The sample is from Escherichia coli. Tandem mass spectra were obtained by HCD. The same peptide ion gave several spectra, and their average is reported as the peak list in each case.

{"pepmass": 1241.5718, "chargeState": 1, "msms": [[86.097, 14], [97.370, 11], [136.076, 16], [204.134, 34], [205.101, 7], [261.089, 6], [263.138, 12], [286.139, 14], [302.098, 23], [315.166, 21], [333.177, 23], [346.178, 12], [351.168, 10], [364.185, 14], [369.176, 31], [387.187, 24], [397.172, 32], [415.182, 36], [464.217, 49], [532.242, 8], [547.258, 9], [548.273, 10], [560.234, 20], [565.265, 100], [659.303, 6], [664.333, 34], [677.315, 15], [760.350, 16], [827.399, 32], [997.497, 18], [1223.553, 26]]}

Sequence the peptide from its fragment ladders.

The neutral mass is 1240.565 Da for the 1+ precursor at m/z 1241.5718.

y ladder from the C-terminus, baseline water + proton = 19.018:
y2 204.134: +185.116 = a gap that may be G + K (this step gives no order)
y3 333.177: +129.043 = E
y4 464.217: +131.040 = M
y5 565.265: +101.048 = T
y6 664.333: +99.068 = V
y7 827.399: +163.066 = Y
y9 997.497: +170.098 = a gap that may be A + V, or G + L/I (this step gives no order)
Beyond the last y ion, up to the whole peptide (MH+): 244.07 = a gap that may be D + E, or M(+15.99) + P (this step gives no order)

The b series goes from the N-terminus, and its starting value is a proton (1.007):
b 302.098: +301.091 = a gap that may be D + W (this step gives no order)
b 415.182: +113.084 = L/I
b 677.315: +262.133 = a gap that may be V + Y (this step gives no order)

Joining the ladders at b 302.098 and y 997.497: 57.02 = G

What the steps support is [244.07 Da]GLYVTME[185.116 Da]; they leave the rest open. Each L may be isoleucine.

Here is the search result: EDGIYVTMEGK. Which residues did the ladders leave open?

- ED: calculated 244.070, observed 244.07
- GK: calculated 185.116, observed 185.116
Peptide mass: 1240.565 Da (calculated).

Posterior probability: 0.99
Peak assignments:
565.265,y5
464.217,y4
415.182,b4
204.134,y2
664.333,y6
827.399,y7
1223.553,p-H2O
387.187,a4
333.177,y3
302.098,b3
315.166,y3-H2O
560.234,b5-H2O
997.497,y9
136.076,imm Y
760.350,b7-H2O
677.315,b6
86.097,imm L/I
364.185,int(YVT)
286.139,int(DGI)
346.178,int(YVT-H2O)
263.138,int(YV)
547.258,y5-H2O
659.303,b6-H2O
261.089,int(ME)